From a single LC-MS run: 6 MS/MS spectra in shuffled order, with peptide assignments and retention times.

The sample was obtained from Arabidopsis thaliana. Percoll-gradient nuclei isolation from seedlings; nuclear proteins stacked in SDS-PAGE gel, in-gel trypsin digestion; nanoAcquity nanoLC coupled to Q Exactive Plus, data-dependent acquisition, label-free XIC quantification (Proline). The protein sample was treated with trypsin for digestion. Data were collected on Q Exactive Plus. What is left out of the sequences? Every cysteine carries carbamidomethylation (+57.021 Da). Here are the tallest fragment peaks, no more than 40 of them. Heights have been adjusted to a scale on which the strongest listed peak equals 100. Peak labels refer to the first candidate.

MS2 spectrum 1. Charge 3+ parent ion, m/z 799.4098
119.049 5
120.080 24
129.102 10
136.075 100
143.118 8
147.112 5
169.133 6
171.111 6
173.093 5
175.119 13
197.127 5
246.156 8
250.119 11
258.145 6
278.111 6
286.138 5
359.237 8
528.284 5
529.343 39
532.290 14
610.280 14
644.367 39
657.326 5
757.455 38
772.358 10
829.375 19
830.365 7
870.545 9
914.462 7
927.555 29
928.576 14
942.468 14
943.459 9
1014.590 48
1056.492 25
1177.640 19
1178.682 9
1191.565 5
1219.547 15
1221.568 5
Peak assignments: 175.119 (y1+ +R), 246.156 (y2+ +A), 359.237 (y3+ +I), 529.343 (y5+ +GL), 644.367 (y6+ +D), 757.455 (y7+ +I), 870.545 (y8+ +L), 927.555 (y9+ +G), 1014.590 (y10+ +S), 1177.640 (y11+ +Y), 528.284 (b5+), 657.326 (b6+ +E), 772.358 (b7+ +D), 829.375 (b8+ +G), 942.468 (b9+ +I), 1056.492 (b10+ +N), 1219.547 (b11+ +Y), 610.280 (b11++), 914.462 (a9+), 1191.565 (a11+), 143.118 (int. GI-CO), 171.111 (int. GI), 258.145 (int. SGL), 278.111 (int. NY), 286.138 (int. DGI), 136.075 (imm. Y)
Best candidate: SRGINEDGINYYSGLIDGLIAR [99%]
RT: 59.1 min

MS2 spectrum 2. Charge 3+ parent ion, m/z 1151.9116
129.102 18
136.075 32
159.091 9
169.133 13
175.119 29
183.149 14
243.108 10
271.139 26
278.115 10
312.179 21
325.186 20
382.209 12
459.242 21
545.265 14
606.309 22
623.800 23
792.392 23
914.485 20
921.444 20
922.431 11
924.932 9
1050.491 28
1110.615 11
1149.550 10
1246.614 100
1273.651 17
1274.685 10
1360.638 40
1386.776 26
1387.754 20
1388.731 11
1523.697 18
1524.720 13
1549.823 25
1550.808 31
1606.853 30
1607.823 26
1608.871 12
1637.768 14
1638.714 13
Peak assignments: 175.119 (y1+ +R), 312.179 (y2+ +H), 459.242 (y3+ +F), 606.309 (y4+ +F), 792.392 (y5+ +W), 921.444 (y6+ +E), 1050.491 (y7+ +E), 1149.550 (y8+ +V), 1246.614 (y9+ +P), 623.800 (y9++), 1360.638 (y10+ +N), 1523.697 (y11+ +Y), 1637.768 (y12+ +N), 271.139 (b3+ +GVN), 914.485 (b8+), 1110.615 (b10+ +PV), 1273.651 (b11+ +Y), 1386.776 (b12+ +I), 1549.823 (b13+ +Y), 1606.853 (b14+ +G), 129.102 (a2+), 278.115 (int. NY), 325.186 (int. PLN), 382.209 (int. GPLN), 136.075 (imm. Y), 159.091 (imm. W)
Best candidate: GVNWTSIRPVYIYGPLNYNPVEEWFFHR [99%]
RT: 72.4 min

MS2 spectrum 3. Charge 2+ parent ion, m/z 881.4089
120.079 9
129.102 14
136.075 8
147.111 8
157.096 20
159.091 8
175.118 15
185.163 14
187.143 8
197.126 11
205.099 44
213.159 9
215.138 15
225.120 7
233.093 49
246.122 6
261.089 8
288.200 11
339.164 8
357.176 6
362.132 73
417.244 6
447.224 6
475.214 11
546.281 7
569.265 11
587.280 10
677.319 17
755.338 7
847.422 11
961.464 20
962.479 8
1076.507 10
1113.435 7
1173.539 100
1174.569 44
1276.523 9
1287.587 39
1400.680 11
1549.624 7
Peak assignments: 175.118 (y1+ +R), 288.200 (y2+ +L), 417.244 (y3+ +E), 546.281 (y4+ +E), 677.319 (y5+ +M), 847.422 (y7+ +GI), 961.464 (y8+ +N), 1076.507 (y9+ +D), 1173.539 (y10+ +P), 587.280 (y10++), 1287.587 (y11+ +N), 1400.680 (y12+ +I), 233.093 (b2+ +TM), 362.132 (b3+ +E), 475.214 (b4+ +I), 205.099 (a2+), 447.224 (a4+), 261.089 (int. ME)
Best candidate: TMEINPDNGIMEELR [99%]
RT: 44.1 min

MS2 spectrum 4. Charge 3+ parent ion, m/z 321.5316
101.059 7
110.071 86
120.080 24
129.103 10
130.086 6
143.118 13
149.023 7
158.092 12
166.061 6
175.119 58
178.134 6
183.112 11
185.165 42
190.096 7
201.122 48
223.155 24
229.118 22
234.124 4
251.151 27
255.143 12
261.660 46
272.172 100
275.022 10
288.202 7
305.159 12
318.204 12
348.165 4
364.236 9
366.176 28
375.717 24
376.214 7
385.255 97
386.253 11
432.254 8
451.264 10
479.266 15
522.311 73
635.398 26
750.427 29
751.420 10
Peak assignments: 175.119 (y1+ +R), 272.172 (y2+ +P), 385.255 (y3+ +I), 522.311 (y4+ +H), 261.660 (y4++), 635.398 (y5+ +L), 318.204 (y5++), 750.427 (y6+ +D), 375.717 (y6++), 432.254 (y7++ +I), 158.092 (y1-NH3+), 255.143 (y2-NH3+), 185.165 (a2+), 201.122 (int. ID-CO), 223.155 (int. LH-CO), 229.118 (int. ID), 251.151 (int. LH), 364.236 (int. LHI), 366.176 (int. DLH), 110.071 (imm. H)
Best candidate: VIDLHIPR [99%]
RT: 29.7 min

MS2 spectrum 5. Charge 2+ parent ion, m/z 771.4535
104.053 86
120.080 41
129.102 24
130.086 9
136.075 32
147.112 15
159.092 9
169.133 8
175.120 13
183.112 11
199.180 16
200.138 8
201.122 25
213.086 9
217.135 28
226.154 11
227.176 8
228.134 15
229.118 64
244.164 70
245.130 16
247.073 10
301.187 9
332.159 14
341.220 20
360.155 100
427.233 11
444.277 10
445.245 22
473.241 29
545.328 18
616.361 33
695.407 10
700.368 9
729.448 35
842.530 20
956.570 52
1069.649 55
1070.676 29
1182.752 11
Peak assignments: 147.112 (y1+ +K), 244.164 (y2+ +P), 444.277 (y4+ +SL), 545.328 (y5+ +T), 616.361 (y6+ +A), 729.448 (y7+ +L), 842.530 (y8+ +L), 956.570 (y9+ +N), 1069.649 (y10+ +I), 1182.752 (y11+ +I), 229.118 (b2+ +LD), 360.155 (b3+ +M), 473.241 (b4+ +I), 700.368 (b6+ +IN), 129.102 (y1-H2O+), 130.086 (y1-NH3+), 226.154 (y2-H2O+), 201.122 (a2+), 332.159 (a3+), 445.245 (a4+), 199.180 (int. II-CO), 200.138 (int. IN-CO), 217.135 (int. MI-CO), 227.176 (int. II), 228.134 (int. IN), 245.130 (int. MI), 247.073 (int. DM), 104.053 (imm. M)
Best candidate: LDMIINLLATSLPK [99%]
RT: 71.6 min

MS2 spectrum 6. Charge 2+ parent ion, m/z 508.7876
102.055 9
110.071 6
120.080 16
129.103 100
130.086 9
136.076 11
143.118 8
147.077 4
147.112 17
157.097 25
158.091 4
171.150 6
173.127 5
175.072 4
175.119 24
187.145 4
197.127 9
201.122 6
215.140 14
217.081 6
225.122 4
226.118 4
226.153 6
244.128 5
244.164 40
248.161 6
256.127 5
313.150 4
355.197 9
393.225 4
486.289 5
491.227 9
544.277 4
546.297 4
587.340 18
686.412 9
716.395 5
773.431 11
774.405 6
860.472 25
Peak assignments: 147.112 (y1+ +K), 244.164 (y2+ +P), 486.289 (y4+ +LE), 587.340 (y5+ +T), 686.412 (y6+ +V), 773.431 (y7+ +S), 860.472 (y8+ +S), 157.097 (b2+ +GV), 244.128 (b3+ +S), 130.086 (y1-NH3+), 226.153 (y2-H2O+), 355.197 (y3-H2O+), 226.118 (b3-H2O+), 313.150 (b4-H2O+), 129.103 (a2+), 147.077 (int. SS-CO), 173.127 (int. VT-CO), 175.072 (int. SS), 187.145 (int. TL-CO), 197.127 (int. TL-H2O), 201.122 (int. VT), 215.140 (int. TL), 102.055 (imm. E)
Best candidate: GVSSVTLEPK [99%]
RT: 19.6 min